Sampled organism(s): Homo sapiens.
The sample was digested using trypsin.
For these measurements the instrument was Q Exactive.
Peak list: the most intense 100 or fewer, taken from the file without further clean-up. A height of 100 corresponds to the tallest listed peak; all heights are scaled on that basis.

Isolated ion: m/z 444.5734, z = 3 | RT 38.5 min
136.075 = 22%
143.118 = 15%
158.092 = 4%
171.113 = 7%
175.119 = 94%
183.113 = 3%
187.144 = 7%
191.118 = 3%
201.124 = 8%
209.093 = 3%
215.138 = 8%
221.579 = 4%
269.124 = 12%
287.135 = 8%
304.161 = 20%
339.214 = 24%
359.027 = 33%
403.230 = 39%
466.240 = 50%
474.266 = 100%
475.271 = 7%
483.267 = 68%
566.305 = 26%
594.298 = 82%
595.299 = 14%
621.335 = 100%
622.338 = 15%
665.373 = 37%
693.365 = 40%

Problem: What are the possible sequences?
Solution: EPTRQVFAVQ(deam)R
Confidence in the match: 99%

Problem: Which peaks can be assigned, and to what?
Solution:
| m/z | ion |
|---|---|
| 143.118 | int. AV-CO |
| 158.092 | y1-NH3 |
| 171.113 | int. AV |
| 175.119 | y1 |
| 209.093 | b2-H2O |
| 287.135 | y2-NH3 |
| 304.161 | y2 |
| 403.230 | y3 |
| 466.240 | b4-H2O |
| 474.266 | y4 |
| 475.271 | y4 13C |
| 483.267 | int. PTRQ |
| 594.298 | b5-H2O |
| 595.299 | b5-H2O 13C |
| 621.335 | y5 |
| 622.338 | y5 13C |
| 693.365 | b6-H2O |

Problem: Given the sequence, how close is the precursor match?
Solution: theoretical_mz=444.5737; error=-0.7 ppm.